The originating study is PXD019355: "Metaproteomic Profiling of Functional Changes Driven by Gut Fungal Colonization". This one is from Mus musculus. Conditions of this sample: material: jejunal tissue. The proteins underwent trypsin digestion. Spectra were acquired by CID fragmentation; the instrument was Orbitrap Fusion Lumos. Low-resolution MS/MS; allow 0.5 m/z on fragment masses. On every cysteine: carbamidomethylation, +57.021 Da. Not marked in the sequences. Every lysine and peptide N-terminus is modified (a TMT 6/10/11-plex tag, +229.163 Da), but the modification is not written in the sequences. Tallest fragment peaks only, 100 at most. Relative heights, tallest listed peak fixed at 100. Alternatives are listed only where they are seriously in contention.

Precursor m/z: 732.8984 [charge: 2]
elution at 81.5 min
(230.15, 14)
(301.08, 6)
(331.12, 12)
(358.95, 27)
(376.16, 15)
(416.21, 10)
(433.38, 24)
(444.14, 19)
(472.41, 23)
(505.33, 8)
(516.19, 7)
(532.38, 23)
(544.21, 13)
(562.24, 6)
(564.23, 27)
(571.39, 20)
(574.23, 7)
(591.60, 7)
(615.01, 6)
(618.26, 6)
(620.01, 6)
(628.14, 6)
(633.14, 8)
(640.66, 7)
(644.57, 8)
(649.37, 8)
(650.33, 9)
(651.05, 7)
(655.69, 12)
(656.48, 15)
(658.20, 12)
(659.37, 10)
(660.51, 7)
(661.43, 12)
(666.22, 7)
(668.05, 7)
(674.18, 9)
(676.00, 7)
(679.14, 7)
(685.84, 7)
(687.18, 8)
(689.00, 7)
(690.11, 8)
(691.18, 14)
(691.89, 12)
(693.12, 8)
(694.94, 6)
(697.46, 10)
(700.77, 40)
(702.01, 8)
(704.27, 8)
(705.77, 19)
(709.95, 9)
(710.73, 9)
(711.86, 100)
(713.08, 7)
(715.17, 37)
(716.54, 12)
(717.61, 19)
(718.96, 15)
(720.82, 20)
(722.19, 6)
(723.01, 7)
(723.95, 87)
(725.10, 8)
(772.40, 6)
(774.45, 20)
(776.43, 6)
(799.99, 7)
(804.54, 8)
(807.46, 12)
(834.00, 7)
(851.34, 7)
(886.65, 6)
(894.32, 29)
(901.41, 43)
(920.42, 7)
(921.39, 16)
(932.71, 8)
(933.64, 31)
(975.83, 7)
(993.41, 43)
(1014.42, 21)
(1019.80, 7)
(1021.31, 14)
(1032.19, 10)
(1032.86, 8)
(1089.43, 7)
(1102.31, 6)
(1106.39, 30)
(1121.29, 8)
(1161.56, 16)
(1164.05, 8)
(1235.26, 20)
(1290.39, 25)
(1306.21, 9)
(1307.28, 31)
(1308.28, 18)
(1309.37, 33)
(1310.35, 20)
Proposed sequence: EIVSGGELFER (confidence 99%)
Formula: C62[13C]4H106N15[15N]O21 | Calculated monoisotopic mass: 1463.7823 Da | Mass error: -0.0 ppm | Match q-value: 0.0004 | Organism: Mus musculus
Fragment ions: y4 = 564.23 | y7 = 807.46 | y8 = 894.32 | y9 = 993.41 | y10 = 1106.39 | b1 = 358.95 | b2 = 472.41 | b3 = 571.39 | b4 = 658.20 | b5 = 715.17 | b6 = 772.40 | b7 = 901.41 | b8 = 1014.42 | b9 = 1161.56 | b10 = 1290.39 | y10-NH3 = 1089.43 | a1 = 331.12 | a2 = 444.14 | precursor-H2O 2+ = 723.95